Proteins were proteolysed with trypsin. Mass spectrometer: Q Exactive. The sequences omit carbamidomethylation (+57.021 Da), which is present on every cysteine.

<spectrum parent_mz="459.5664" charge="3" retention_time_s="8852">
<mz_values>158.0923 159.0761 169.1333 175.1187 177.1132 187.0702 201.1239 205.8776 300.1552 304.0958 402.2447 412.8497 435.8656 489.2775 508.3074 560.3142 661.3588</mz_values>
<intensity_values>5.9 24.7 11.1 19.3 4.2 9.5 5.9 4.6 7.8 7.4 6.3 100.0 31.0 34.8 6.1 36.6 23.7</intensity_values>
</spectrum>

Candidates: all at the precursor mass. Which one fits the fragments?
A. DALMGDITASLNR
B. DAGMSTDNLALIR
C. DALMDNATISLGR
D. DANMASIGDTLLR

A - DALMGDITASLNR. Counting the matched b and y ions gives 7 for A, 2 for B, 3 for C and 2 for D.

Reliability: confident
Peak identities: y1-NH3 = 158.0923; a2 = 159.0761; y1 = 175.1187; b2 = 187.0702; internal SL = 201.1239; b3 = 300.1552; internal MGD = 304.0958; y3 = 402.2447; y4 = 489.2775; y5 = 560.3142; y6 = 661.3588